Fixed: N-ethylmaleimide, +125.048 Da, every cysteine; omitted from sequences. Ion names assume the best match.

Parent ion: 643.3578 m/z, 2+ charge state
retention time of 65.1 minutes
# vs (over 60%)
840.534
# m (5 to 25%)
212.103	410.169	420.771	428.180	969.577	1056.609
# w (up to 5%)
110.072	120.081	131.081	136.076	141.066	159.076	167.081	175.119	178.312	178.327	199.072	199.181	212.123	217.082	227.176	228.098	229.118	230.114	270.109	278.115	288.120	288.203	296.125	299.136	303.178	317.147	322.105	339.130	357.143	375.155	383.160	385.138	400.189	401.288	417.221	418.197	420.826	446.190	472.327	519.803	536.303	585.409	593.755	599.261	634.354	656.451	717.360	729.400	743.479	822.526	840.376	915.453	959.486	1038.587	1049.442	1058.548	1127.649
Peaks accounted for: 175.119 (y1); 288.203 (y2); 401.288 (y3); 472.327 (y4); 585.409 (y5); 656.451 (y6); 743.479 (y7); 840.534 (y8); 420.771 (y8^2); 969.577 (y9); 1056.609 (y10); 1127.649 (y11); 159.076 (b2); 230.114 (b3); 317.147 (b4); 446.190 (b5); 822.526 (y8-H2O); 519.803 (y10-H2O^2); 141.066 (b2-H2O); 212.103 (b3-H2O); 299.136 (b4-H2O); 428.180 (b5-H2O); 131.081 (a2); 418.197 (a5); 634.354 (parent-H2O^2); 199.072 (internal-SE-H2O); 199.181 (internal-LL-CO); 217.082 (internal-SE); 227.176 (internal-LL); 270.109 (internal-ASE-H2O); 288.120 (internal-ASE); 375.155 (internal-SASE)
Top candidate: ASASEPSALALLR [0.99]
PTMs: none | Elemental formula: C55H96N16O19 | Calculated monoisotopic mass: 1284.7038 Da | Precursor mass error: -2.1 ppm | Matched intensity: 77% | Protein's organism: Rhodotorula toruloides | Order not shown by the fragments: A1-S2

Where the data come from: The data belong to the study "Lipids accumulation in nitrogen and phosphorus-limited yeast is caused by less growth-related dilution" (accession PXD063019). Species listed for the study: Yarrowia lipolytica and Rhodotorula toruloides. Proteins were cut into peptides with trypsin. Method used for fragmentation: HCD.